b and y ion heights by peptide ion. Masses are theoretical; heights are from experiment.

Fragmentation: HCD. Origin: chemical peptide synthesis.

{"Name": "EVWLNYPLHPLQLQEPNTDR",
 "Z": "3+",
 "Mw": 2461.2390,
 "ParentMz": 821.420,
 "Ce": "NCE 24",
 "msms": [
  {"mz": 967.99, "intensity": 1.000, "annotation": "y16(2+)"},
  {"mz": 829.44, "intensity": 0.855, "annotation": "y14(2+)"},
  {"mz": 1024.53, "intensity": 0.511, "annotation": "y17(2+)"},
  {"mz": 910.97, "intensity": 0.478, "annotation": "y15(2+)"},
  {"mz": 1117.57, "intensity": 0.367, "annotation": "y18(2+)"},
  {"mz": 415.20, "intensity": 0.256, "annotation": "b3"},
  {"mz": 602.29, "intensity": 0.189, "annotation": "y5"},
  {"mz": 229.12, "intensity": 0.144, "annotation": "b2"},
  {"mz": 1310.67, "intensity": 0.144, "annotation": "y11"},
  {"mz": 528.28, "intensity": 0.100, "annotation": "b4"},
  {"mz": 655.84, "intensity": 0.100, "annotation": "y11(2+)"},
  {"mz": 724.37, "intensity": 0.100, "annotation": "y12(2+)"},
  {"mz": 731.33, "intensity": 0.078, "annotation": "y6"},
  {"mz": 805.39, "intensity": 0.067, "annotation": "b6"},
  {"mz": 859.39, "intensity": 0.056, "annotation": "y7"},
  {"mz": 972.47, "intensity": 0.056, "annotation": "y8"},
  {"mz": 175.12, "intensity": 0.044, "annotation": "y1"},
  {"mz": 301.65, "intensity": 0.033, "annotation": "y5(2+)"},
  {"mz": 642.32, "intensity": 0.033, "annotation": "b5"},
  {"mz": 1100.53, "intensity": 0.033, "annotation": "y9"},
  {"mz": 780.91, "intensity": 0.022, "annotation": "y13(2+)"},
  {"mz": 1447.73, "intensity": 0.022, "annotation": "y12"},
  {"mz": 391.19, "intensity": 0.011, "annotation": "y3"},
  {"mz": 1657.87, "intensity": 0.011, "annotation": "y14"}
]}

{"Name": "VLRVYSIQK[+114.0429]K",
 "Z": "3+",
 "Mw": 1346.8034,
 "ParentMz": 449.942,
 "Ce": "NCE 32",
 "msms": [
  {"mz": 718.42, "intensity": 1.000, "annotation": "b6"},
  {"mz": 147.11, "intensity": 0.370, "annotation": "y1"},
  {"mz": 624.87, "intensity": 0.360, "annotation": "y9(2+)"},
  {"mz": 517.31, "intensity": 0.350, "annotation": "y3"},
  {"mz": 389.25, "intensity": 0.330, "annotation": "y2"},
  {"mz": 631.39, "intensity": 0.310, "annotation": "b5"},
  {"mz": 568.33, "intensity": 0.220, "annotation": "y8(2+)"},
  {"mz": 831.51, "intensity": 0.180, "annotation": "b7"},
  {"mz": 369.26, "intensity": 0.160, "annotation": "b3"},
  {"mz": 468.33, "intensity": 0.160, "annotation": "b4"},
  {"mz": 630.39, "intensity": 0.160, "annotation": "y4"},
  {"mz": 717.43, "intensity": 0.130, "annotation": "y5"},
  {"mz": 959.57, "intensity": 0.130, "annotation": "b8"},
  {"mz": 213.16, "intensity": 0.040, "annotation": "b2"},
  {"mz": 359.72, "intensity": 0.040, "annotation": "b6(2+)"},
  {"mz": 601.36, "intensity": 0.040, "annotation": "b9(2+)"},
  {"mz": 185.13, "intensity": 0.030, "annotation": "b3(2+)"},
  {"mz": 315.70, "intensity": 0.020, "annotation": "y4(2+)"}
]}

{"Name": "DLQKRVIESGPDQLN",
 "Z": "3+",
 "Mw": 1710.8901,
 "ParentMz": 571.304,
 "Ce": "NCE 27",
 "msms": [
  {"mz": 733.88, "intensity": 1.000, "annotation": "b13(2+)"},
  {"mz": 669.85, "intensity": 0.630, "annotation": "b12(2+)"},
  {"mz": 678.37, "intensity": 0.360, "annotation": "y12(2+)"},
  {"mz": 133.06, "intensity": 0.250, "annotation": "y1"},
  {"mz": 563.81, "intensity": 0.240, "annotation": "b10(2+)"},
  {"mz": 229.12, "intensity": 0.170, "annotation": "b2"},
  {"mz": 790.43, "intensity": 0.150, "annotation": "b14(2+)"},
  {"mz": 246.14, "intensity": 0.050, "annotation": "y2"},
  {"mz": 612.34, "intensity": 0.040, "annotation": "b11(2+)"},
  {"mz": 357.18, "intensity": 0.030, "annotation": "b3"},
  {"mz": 491.79, "intensity": 0.020, "annotation": "b8(2+)"},
  {"mz": 535.30, "intensity": 0.020, "annotation": "b9(2+)"},
  {"mz": 853.53, "intensity": 0.020, "annotation": "b7"},
  {"mz": 982.57, "intensity": 0.020, "annotation": "b8"},
  {"mz": 243.14, "intensity": 0.010, "annotation": "b4(2+)"},
  {"mz": 427.27, "intensity": 0.010, "annotation": "b7(2+)"}
]}

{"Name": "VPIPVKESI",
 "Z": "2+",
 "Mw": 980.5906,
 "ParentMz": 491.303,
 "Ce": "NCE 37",
 "msms": [
  {"mz": 672.39, "intensity": 1.000, "annotation": "y6"},
  {"mz": 197.13, "intensity": 0.920, "annotation": "b2"},
  {"mz": 476.27, "intensity": 0.550, "annotation": "y4"},
  {"mz": 336.70, "intensity": 0.310, "annotation": "y6(2+)"},
  {"mz": 575.34, "intensity": 0.090, "annotation": "y5"},
  {"mz": 785.48, "intensity": 0.090, "annotation": "y7"},
  {"mz": 310.21, "intensity": 0.070, "annotation": "b3"},
  {"mz": 132.10, "intensity": 0.050, "annotation": "y1"},
  {"mz": 219.13, "intensity": 0.050, "annotation": "y2"},
  {"mz": 348.18, "intensity": 0.020, "annotation": "y3"},
  {"mz": 407.27, "intensity": 0.020, "annotation": "b4"},
  {"mz": 882.53, "intensity": 0.020, "annotation": "y8"}
]}

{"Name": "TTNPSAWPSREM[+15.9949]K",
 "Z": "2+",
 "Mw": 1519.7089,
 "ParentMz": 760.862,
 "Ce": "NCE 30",
 "msms": [
  {"mz": 763.38, "intensity": 1.000, "annotation": "y6"},
  {"mz": 602.79, "intensity": 0.830, "annotation": "y10(2+)"},
  {"mz": 1204.58, "intensity": 0.540, "annotation": "y10"},
  {"mz": 659.81, "intensity": 0.490, "annotation": "y11(2+)"},
  {"mz": 949.46, "intensity": 0.480, "annotation": "y7"},
  {"mz": 1020.49, "intensity": 0.160, "annotation": "y8"},
  {"mz": 1107.53, "intensity": 0.160, "annotation": "y9"},
  {"mz": 203.10, "intensity": 0.150, "annotation": "b2"},
  {"mz": 554.27, "intensity": 0.140, "annotation": "y9(2+)"},
  {"mz": 317.15, "intensity": 0.120, "annotation": "b3"},
  {"mz": 294.15, "intensity": 0.100, "annotation": "y2"},
  {"mz": 572.27, "intensity": 0.090, "annotation": "b6"},
  {"mz": 758.35, "intensity": 0.080, "annotation": "b7"},
  {"mz": 710.34, "intensity": 0.070, "annotation": "y12(2+)"},
  {"mz": 1318.62, "intensity": 0.070, "annotation": "y11"},
  {"mz": 147.11, "intensity": 0.060, "annotation": "y1"},
  {"mz": 1227.58, "intensity": 0.060, "annotation": "b11"},
  {"mz": 666.32, "intensity": 0.040, "annotation": "y5"},
  {"mz": 475.23, "intensity": 0.020, "annotation": "y7(2+)"},
  {"mz": 501.23, "intensity": 0.020, "annotation": "b5"}
]}

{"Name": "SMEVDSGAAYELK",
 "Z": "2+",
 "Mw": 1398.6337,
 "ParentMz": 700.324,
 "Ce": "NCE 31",
 "msms": [
  {"mz": 953.46, "intensity": 1.000, "annotation": "y9"},
  {"mz": 219.08, "intensity": 0.810, "annotation": "b2"},
  {"mz": 348.12, "intensity": 0.800, "annotation": "b3"},
  {"mz": 1052.53, "intensity": 0.540, "annotation": "y10"},
  {"mz": 838.43, "intensity": 0.510, "annotation": "y8"},
  {"mz": 1181.57, "intensity": 0.390, "annotation": "y11"},
  {"mz": 751.40, "intensity": 0.340, "annotation": "y7"},
  {"mz": 552.30, "intensity": 0.210, "annotation": "y4"},
  {"mz": 623.34, "intensity": 0.210, "annotation": "y5"},
  {"mz": 260.20, "intensity": 0.150, "annotation": "y2"},
  {"mz": 147.11, "intensity": 0.140, "annotation": "y1"},
  {"mz": 389.24, "intensity": 0.120, "annotation": "y3"},
  {"mz": 694.38, "intensity": 0.080, "annotation": "y6"},
  {"mz": 447.19, "intensity": 0.060, "annotation": "b4"},
  {"mz": 562.22, "intensity": 0.030, "annotation": "b5"},
  {"mz": 477.23, "intensity": 0.020, "annotation": "y9(2+)"},
  {"mz": 419.72, "intensity": 0.010, "annotation": "y8(2+)"},
  {"mz": 649.25, "intensity": 0.010, "annotation": "b6"}
]}

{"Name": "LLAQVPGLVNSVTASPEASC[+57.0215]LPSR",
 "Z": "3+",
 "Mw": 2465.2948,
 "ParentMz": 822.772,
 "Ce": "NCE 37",
 "msms": [
  {"mz": 1016.48, "intensity": 1.000, "annotation": "y9"},
  {"mz": 227.18, "intensity": 0.520, "annotation": "b2"},
  {"mz": 790.39, "intensity": 0.420, "annotation": "y7"},
  {"mz": 1103.52, "intensity": 0.380, "annotation": "y10"},
  {"mz": 1275.60, "intensity": 0.380, "annotation": "y12"},
  {"mz": 359.20, "intensity": 0.360, "annotation": "y3"},
  {"mz": 175.12, "intensity": 0.260, "annotation": "y1"},
  {"mz": 1174.55, "intensity": 0.230, "annotation": "y11"},
  {"mz": 426.27, "intensity": 0.220, "annotation": "b4"},
  {"mz": 525.34, "intensity": 0.220, "annotation": "b5"},
  {"mz": 919.43, "intensity": 0.220, "annotation": "y8"},
  {"mz": 719.35, "intensity": 0.210, "annotation": "y6"},
  {"mz": 508.75, "intensity": 0.190, "annotation": "y9(2+)"},
  {"mz": 298.21, "intensity": 0.140, "annotation": "b3"},
  {"mz": 632.32, "intensity": 0.140, "annotation": "y5"},
  {"mz": 472.29, "intensity": 0.120, "annotation": "y4"},
  {"mz": 891.57, "intensity": 0.090, "annotation": "b9"},
  {"mz": 679.41, "intensity": 0.070, "annotation": "b7"},
  {"mz": 1575.74, "intensity": 0.050, "annotation": "y15"},
  {"mz": 1374.67, "intensity": 0.040, "annotation": "y13"},
  {"mz": 1461.70, "intensity": 0.030, "annotation": "y14"}
]}

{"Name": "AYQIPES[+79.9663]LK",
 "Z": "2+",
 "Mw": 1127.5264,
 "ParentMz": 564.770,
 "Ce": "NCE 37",
 "msms": [
  {"mz": 653.29, "intensity": 1.000, "annotation": "y5"},
  {"mz": 363.17, "intensity": 0.810, "annotation": "b3"},
  {"mz": 235.11, "intensity": 0.800, "annotation": "b2"},
  {"mz": 147.11, "intensity": 0.540, "annotation": "y1"},
  {"mz": 766.37, "intensity": 0.240, "annotation": "y6"},
  {"mz": 260.20, "intensity": 0.220, "annotation": "y2"},
  {"mz": 327.15, "intensity": 0.200, "annotation": "y5(2+)"}
]}